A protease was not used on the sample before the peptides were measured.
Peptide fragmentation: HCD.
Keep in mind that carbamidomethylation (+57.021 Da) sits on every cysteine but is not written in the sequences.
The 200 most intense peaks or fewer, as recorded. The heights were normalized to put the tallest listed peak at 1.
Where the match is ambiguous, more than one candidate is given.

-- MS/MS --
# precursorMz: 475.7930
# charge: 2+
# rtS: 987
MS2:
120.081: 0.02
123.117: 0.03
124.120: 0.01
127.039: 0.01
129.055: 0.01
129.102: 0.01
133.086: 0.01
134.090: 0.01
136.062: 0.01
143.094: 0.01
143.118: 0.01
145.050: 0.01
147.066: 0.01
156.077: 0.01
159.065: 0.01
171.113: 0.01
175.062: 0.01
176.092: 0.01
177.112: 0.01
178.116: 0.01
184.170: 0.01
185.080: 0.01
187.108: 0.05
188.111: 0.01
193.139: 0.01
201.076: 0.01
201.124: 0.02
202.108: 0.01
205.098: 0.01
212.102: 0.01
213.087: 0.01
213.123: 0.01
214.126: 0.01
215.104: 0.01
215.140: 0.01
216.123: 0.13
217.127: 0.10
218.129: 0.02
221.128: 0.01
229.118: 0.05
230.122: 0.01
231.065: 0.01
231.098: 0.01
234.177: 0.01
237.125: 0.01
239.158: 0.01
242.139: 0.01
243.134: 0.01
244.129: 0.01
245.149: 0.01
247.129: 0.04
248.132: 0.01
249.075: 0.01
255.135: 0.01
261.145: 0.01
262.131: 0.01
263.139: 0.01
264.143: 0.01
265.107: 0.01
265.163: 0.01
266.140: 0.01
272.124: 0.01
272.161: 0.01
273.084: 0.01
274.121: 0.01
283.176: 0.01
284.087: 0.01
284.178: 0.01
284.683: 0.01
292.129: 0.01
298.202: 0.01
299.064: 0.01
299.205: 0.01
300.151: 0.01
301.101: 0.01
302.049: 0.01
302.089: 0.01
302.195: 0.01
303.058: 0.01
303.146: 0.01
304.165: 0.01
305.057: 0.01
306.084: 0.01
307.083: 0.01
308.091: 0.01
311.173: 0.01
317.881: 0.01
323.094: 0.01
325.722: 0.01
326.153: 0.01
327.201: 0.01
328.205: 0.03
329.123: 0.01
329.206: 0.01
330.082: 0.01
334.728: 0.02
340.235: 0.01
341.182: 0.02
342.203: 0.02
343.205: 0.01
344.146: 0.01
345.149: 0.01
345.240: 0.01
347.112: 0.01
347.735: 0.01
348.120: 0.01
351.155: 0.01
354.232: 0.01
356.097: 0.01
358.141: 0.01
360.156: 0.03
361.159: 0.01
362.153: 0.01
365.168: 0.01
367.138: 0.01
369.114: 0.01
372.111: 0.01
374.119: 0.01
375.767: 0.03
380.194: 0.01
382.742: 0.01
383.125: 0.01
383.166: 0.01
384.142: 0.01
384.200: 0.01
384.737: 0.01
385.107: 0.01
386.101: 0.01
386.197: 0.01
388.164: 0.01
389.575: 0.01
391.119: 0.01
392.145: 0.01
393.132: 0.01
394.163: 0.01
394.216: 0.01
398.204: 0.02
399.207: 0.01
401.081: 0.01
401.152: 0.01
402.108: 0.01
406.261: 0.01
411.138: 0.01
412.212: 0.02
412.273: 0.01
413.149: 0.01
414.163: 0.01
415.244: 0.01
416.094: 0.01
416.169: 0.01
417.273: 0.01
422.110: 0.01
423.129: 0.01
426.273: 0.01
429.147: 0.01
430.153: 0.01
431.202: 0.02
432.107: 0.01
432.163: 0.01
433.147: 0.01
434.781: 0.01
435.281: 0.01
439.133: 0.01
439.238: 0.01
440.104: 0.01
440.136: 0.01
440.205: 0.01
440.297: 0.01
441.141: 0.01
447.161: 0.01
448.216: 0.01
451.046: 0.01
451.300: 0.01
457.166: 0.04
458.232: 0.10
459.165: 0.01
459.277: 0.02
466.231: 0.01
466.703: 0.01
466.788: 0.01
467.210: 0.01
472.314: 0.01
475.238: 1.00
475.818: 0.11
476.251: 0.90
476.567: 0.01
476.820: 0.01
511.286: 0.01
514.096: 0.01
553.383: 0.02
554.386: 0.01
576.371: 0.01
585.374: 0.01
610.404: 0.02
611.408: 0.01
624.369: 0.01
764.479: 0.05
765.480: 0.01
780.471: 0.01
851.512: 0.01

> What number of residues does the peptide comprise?
10 residues long.

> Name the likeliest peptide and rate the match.
  VARLLGPGPA [99%]

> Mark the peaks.
- 143.118: a2
- 171.113: b2
- 187.108: y2
- 188.111: y2 iso1
- 244.129: y3
- 341.182: y4
- 354.232: b7 2+
- 382.742: b8 2+
- 398.204: y5
- 399.207: y5 iso1
- 440.297: b4
- 466.788: prec-H2O 2+
- 511.286: y6
- 553.383: b5
- 554.386: b5 iso1
- 610.404: b6
- 611.408: b6 iso1
- 624.369: y7
- 764.479: b8
- 765.480: b8 iso1
- 780.471: y8
- 851.512: y9

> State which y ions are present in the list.
y2, y3, y4, y5, y6, y7, y8 and y9.

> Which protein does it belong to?
Alpha-N-acetylglucosaminidase (NAGLU, P54802), residues 36 to 45.

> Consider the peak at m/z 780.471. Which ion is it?
m/z 780.471 is labelled y8, which refers to the last 8 residues (RLLGPGPA), charge 1+.

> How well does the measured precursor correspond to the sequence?
m/z calculated: 475.7927. Resulting error: +0.6 ppm.